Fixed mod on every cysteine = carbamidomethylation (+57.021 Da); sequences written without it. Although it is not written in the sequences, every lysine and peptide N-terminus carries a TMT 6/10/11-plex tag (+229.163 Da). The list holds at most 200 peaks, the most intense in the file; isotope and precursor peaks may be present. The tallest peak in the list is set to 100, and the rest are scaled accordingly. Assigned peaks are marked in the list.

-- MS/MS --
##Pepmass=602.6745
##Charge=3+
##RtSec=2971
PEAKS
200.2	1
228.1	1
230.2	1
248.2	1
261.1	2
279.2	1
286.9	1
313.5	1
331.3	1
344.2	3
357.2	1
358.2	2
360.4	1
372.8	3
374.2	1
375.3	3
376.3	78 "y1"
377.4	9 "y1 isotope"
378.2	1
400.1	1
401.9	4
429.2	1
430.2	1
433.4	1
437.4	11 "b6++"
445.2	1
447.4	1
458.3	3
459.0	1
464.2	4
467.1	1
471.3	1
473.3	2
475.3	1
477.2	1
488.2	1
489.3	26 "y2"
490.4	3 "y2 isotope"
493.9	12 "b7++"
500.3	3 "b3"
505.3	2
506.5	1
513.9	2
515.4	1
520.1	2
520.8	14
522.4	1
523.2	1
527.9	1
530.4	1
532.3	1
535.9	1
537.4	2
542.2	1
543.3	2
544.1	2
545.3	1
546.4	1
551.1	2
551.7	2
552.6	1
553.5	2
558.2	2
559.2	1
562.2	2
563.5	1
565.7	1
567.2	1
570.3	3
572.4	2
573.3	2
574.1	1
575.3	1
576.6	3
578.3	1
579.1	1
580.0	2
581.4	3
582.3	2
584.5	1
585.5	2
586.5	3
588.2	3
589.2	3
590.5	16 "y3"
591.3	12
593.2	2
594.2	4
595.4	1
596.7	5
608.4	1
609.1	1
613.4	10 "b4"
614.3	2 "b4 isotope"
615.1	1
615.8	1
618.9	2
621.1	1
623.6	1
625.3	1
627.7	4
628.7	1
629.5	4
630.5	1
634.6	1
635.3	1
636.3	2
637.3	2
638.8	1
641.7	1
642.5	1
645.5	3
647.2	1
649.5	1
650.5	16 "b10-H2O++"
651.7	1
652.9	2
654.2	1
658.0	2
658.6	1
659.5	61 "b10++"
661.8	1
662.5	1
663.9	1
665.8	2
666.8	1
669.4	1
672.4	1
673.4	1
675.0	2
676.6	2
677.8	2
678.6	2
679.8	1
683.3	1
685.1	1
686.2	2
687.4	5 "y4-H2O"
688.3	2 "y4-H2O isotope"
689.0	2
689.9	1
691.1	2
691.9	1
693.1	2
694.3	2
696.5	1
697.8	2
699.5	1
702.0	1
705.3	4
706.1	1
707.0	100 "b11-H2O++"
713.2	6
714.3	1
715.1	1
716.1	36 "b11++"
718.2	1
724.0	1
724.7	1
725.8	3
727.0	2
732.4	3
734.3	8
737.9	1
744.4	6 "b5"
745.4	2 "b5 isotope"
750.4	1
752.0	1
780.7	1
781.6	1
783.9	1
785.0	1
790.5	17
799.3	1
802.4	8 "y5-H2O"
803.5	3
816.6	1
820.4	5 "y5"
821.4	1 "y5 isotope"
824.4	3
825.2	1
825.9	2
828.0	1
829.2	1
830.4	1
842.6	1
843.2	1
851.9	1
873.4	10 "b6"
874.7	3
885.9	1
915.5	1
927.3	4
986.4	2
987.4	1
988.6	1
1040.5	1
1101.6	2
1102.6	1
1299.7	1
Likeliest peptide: QAAIMELDDTLK
How sure: confident, 99%
Molecular formula: C73[13C]8H138N16[15N]2O25S | Calculated mass: 1805.0010 Da | Cleavages seen: 8 of 11 | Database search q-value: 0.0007 | Order not fixed by the main ion series: Q1-A3

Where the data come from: Sample source (organism): Homo sapiens. Sample details: material: cells (streptavidin-enriched proximity-labeled proteins); genotype: doxycycline-inducible AT1R-APEX overexpression; extract: biotin-streptavidin enrichment; method: TMT multiplexed labeling, Orbitrap. Peptides were produced with trypsin as the protease. Which fragmentation method? CID. Fragment masses are of low resolution, good to about 0.5 m/z.